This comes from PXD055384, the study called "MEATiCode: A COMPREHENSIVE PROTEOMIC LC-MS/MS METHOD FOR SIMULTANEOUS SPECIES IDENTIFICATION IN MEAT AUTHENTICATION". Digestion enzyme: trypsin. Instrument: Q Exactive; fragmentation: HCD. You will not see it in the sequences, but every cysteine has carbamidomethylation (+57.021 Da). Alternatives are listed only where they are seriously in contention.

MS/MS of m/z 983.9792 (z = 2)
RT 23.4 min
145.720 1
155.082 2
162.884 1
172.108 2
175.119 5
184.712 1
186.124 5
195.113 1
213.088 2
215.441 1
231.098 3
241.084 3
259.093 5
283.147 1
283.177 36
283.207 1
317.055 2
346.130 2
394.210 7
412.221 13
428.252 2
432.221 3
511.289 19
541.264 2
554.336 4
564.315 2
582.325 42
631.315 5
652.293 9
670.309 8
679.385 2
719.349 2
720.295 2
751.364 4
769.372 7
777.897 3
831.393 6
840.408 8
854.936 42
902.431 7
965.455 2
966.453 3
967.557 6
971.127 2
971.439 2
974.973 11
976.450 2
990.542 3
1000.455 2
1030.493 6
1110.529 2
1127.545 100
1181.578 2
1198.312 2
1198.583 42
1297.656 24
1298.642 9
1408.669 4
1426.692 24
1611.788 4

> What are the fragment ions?
175.119 (y1 +R), 432.221 (y4 +GAE), 631.315 (y6 +AQ), 831.393 (y8 +AE), 902.431 (y9 +A), 1030.493 (y11 +GA), 1127.545 (y12 +P), 1198.583 (y13 +A), 1297.656 (y14 +V), 1426.692 (y15 +E), 777.897 (y16(2+) +K), 854.936 (y18(2+) +PG), 259.093 (b2 +EE), 541.264 (b5 +PGK), 670.309 (b6 +E), 769.372 (b7 +V), 840.408 (b8 +A), 241.084 (b2-H2O), 652.293 (b6-H2O), 751.364 (b7-H2O), 231.098 (a2), 974.973 (precursor-H2O(2+)), 155.082 (int(PG)), 186.124 (int(GK)), 283.177 (int(PGK)), 412.221 (int(EPGK)), 428.252 (int(KEVA)), 511.289 (int(PGKEV)), 582.325 (int(PGKEVA))

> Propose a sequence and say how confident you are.
* EEPGKEVAPGAAAEAQGAER (99%)

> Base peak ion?
At m/z 1127.545: y12, corresponding to the last 12 residues (PGAAAEAQGAER), charge 1+.

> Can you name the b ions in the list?
b2, b5, b6, b7 and b8.